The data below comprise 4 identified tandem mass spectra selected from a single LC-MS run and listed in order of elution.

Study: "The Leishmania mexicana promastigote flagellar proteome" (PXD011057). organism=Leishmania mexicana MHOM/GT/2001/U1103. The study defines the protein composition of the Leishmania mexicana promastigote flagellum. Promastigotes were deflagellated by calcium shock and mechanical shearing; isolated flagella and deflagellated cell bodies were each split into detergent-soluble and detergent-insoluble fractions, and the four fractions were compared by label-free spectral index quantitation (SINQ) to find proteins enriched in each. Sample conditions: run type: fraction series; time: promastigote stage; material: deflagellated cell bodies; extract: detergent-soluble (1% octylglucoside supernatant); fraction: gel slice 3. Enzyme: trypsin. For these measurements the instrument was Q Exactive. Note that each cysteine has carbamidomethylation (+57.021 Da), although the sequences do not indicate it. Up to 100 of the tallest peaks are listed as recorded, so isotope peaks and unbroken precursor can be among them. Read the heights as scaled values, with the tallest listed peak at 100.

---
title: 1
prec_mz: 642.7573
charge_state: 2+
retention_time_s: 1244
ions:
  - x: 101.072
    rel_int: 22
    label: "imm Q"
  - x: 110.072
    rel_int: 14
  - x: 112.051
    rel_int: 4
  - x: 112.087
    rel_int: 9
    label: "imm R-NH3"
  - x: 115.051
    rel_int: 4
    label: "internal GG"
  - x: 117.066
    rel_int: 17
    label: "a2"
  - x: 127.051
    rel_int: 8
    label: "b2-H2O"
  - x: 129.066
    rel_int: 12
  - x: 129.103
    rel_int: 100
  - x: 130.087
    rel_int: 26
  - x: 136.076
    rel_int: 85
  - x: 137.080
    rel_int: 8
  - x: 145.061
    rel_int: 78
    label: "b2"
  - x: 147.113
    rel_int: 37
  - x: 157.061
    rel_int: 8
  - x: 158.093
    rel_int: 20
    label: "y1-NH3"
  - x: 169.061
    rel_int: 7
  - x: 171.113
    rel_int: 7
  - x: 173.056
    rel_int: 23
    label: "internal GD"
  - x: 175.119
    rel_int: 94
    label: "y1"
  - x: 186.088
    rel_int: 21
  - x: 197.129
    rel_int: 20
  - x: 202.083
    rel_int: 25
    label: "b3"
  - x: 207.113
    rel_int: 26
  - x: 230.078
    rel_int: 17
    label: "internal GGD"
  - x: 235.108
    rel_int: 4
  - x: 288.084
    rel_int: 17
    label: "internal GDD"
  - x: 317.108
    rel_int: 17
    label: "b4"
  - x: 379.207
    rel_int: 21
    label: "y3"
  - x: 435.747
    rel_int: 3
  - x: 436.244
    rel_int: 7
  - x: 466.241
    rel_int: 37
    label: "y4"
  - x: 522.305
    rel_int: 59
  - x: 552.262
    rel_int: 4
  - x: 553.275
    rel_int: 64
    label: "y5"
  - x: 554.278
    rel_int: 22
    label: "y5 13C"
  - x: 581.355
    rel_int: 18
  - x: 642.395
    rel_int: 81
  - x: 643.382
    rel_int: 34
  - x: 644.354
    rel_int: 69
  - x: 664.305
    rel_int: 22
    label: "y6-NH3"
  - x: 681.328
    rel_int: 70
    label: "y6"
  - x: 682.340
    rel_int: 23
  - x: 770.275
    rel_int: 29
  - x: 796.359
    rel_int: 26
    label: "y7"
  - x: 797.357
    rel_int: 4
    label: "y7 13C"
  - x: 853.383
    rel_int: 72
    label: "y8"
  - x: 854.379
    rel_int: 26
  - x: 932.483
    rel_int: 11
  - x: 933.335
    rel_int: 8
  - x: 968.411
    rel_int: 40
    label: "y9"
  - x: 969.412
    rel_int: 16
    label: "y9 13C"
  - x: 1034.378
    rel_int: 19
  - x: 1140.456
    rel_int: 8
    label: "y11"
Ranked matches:
1. SGGDDGDQSSGFR	99%
Chemical formula: C49H73N17O24; Monoisotopic mass: 1283.5014 Da; Cleavages seen: 10 of 12; Order not fixed by the main ion series: S1-G2, G11-F12

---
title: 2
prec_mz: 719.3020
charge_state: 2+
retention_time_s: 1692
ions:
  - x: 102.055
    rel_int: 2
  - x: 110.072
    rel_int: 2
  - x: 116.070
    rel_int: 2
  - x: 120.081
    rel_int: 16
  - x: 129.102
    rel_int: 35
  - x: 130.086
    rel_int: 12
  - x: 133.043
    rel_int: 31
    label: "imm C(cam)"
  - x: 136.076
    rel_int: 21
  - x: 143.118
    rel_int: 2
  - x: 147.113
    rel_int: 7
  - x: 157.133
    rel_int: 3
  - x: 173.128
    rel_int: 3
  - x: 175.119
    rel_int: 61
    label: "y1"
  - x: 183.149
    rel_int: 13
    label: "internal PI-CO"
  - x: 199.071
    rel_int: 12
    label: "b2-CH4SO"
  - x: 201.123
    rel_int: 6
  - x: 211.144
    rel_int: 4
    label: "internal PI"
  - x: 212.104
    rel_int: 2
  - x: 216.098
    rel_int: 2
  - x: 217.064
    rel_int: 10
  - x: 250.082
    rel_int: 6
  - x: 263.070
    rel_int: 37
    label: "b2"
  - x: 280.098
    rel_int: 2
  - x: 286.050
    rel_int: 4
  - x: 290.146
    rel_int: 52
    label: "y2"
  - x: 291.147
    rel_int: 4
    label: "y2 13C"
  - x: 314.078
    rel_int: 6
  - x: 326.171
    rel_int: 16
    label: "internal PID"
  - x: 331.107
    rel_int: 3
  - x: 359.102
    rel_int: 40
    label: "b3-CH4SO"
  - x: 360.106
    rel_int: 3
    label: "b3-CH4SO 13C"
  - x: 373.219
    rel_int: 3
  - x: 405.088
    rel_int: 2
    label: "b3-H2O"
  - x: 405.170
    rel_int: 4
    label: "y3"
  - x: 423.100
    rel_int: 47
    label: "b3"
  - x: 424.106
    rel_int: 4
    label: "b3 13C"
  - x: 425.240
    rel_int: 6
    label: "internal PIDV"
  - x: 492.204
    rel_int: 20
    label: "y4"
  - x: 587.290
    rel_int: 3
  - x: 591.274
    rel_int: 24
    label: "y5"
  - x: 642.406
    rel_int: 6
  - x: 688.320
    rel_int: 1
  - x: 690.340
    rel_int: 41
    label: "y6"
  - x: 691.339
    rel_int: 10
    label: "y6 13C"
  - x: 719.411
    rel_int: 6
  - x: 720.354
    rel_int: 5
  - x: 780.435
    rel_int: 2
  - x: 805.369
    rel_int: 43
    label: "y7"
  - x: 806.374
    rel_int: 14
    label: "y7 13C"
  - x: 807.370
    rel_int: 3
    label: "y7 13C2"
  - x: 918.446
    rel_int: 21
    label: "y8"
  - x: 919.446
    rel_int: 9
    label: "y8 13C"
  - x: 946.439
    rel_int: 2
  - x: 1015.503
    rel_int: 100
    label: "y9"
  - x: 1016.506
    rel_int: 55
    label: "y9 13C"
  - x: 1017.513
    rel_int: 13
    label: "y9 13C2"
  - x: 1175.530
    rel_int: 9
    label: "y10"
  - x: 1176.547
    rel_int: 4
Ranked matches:
1. M[Oxidation]DCPIDVVSDN[Deamidated]R	99%
Chemical formula: C56H92N16O24S2; Monoisotopic mass: 1436.5912 Da; Cleavages seen: 10 of 11; Order not fixed by the main ion series: M1-D2

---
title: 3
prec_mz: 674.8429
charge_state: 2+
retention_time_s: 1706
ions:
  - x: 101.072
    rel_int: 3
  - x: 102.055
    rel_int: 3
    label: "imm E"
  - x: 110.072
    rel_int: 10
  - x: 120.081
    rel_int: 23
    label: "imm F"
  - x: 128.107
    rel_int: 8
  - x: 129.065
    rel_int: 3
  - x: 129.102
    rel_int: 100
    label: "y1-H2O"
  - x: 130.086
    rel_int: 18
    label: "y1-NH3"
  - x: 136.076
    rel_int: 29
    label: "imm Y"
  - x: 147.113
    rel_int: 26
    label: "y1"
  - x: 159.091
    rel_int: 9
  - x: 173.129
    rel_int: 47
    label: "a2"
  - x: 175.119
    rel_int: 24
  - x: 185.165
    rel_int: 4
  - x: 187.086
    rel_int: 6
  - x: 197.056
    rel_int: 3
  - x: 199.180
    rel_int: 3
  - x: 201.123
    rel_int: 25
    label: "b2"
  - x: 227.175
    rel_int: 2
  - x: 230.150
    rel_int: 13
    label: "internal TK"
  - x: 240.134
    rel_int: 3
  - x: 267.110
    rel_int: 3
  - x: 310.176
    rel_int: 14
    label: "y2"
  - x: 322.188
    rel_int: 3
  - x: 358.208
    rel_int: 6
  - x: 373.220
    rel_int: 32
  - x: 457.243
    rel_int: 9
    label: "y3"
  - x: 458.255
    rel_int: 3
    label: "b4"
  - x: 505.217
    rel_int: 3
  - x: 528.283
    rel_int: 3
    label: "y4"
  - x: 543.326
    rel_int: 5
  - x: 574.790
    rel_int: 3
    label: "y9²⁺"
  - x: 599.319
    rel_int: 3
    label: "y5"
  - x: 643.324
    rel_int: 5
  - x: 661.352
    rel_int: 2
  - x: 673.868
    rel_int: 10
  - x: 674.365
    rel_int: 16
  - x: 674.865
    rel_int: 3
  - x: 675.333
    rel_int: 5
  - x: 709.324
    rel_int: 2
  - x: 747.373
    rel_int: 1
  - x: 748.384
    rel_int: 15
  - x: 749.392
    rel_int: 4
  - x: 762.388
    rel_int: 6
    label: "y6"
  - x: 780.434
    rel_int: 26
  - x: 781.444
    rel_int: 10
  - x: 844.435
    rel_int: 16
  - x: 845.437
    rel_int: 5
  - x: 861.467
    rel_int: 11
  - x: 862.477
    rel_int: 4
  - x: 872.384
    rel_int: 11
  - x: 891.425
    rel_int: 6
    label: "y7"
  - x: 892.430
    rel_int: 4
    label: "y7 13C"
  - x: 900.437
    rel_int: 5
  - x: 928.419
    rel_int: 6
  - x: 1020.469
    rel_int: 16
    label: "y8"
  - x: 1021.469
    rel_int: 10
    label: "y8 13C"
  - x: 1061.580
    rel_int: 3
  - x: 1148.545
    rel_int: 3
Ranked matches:
1. VTKEEYAAFYK	99%
Chemical formula: C64H93N13O19; Monoisotopic mass: 1347.6711 Da; Cleavages seen: 9 of 10; Order not fixed by the main ion series: V1-T2

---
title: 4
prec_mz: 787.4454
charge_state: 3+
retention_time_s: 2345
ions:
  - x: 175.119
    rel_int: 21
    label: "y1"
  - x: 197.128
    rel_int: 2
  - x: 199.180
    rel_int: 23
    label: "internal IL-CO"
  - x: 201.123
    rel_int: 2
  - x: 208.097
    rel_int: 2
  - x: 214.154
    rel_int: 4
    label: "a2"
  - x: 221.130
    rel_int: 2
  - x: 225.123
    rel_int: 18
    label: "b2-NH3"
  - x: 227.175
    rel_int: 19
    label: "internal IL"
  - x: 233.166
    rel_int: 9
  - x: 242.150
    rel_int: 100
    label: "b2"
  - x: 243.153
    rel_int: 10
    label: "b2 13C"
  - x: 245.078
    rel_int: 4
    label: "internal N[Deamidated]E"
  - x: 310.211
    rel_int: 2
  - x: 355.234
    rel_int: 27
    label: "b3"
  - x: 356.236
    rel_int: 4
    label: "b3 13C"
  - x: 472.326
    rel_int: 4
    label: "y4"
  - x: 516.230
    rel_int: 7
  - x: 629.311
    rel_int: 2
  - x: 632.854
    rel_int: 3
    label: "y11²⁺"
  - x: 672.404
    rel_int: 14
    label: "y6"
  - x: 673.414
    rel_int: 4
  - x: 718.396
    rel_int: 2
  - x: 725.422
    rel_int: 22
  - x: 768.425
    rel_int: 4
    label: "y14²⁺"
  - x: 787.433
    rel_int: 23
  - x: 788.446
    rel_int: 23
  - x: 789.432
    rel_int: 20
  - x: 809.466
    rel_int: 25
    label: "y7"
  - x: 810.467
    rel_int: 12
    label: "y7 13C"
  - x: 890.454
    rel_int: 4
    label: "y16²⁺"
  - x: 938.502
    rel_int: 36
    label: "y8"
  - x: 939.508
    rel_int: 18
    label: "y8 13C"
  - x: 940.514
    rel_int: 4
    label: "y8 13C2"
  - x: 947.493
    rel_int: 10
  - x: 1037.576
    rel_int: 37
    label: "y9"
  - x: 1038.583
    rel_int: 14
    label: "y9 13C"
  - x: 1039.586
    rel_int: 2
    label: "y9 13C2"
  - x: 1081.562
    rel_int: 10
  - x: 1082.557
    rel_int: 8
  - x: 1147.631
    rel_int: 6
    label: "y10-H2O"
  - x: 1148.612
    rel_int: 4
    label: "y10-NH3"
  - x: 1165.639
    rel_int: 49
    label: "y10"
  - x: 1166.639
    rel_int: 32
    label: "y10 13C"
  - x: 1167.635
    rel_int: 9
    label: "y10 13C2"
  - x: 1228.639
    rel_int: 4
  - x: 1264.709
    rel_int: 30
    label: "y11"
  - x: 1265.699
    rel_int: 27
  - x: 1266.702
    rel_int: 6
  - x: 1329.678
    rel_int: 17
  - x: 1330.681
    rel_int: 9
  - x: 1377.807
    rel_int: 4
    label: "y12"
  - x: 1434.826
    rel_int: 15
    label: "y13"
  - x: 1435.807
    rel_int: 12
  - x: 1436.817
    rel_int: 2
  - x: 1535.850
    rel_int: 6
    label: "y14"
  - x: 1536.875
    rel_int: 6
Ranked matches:
1. LQILLN[Deamidated]ETGLVQVEHAEVVVR	90%
Chemical formula: C105H178N28O33; Monoisotopic mass: 2359.3111 Da; Cleavages seen: 14 of 20; Order not fixed by the main ion series: L1-Q2, N6-E7, A16-E17